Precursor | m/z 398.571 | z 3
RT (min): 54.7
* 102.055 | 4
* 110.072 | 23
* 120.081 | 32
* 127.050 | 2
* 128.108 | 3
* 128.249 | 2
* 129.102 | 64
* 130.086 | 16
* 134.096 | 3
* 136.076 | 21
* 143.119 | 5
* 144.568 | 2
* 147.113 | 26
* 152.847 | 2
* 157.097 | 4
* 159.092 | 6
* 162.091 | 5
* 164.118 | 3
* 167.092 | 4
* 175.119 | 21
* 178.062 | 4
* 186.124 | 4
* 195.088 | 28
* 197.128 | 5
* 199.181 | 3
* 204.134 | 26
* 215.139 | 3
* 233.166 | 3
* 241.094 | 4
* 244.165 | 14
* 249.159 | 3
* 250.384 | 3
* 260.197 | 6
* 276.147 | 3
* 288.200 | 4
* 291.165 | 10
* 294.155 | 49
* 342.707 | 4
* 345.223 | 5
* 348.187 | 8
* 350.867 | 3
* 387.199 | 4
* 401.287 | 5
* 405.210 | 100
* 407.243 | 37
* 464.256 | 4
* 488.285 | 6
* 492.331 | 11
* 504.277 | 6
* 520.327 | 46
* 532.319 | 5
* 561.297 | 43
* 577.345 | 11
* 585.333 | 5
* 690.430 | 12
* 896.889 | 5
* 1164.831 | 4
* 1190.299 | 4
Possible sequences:
1. GHVLLIGVGGSGK: very high
Modified residues: none
Matched intensity: 70%
Ions assigned:
| m/z | ion |
|---|---|
| 110.072 | Imm-H |
| 129.102 | y1-18 |
| 130.086 | y1-17 |
| 147.113 | y1 |
| 157.097 | internal GV |
| 167.092 | a2 |
| 186.124 | y2-18 |
| 195.088 | b2 |
| 204.134 | y2 |
| 276.147 | b3-18 |
| 291.165 | y3 |
| 294.155 | b3 |
| 348.187 | y4 |
| 387.199 | y5-18 |
| 405.210 | y5 |
| 407.243 | b4 |
| 492.331 | a5 |
| 504.277 | y6 |
| 520.327 | b5 |
| 561.297 | y7 |
| 690.430 | b7 |

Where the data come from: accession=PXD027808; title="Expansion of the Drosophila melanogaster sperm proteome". Sample organism: Drosophila melanogaster. The proteins were cleaved with trypsin. Instrument = Q Exactive.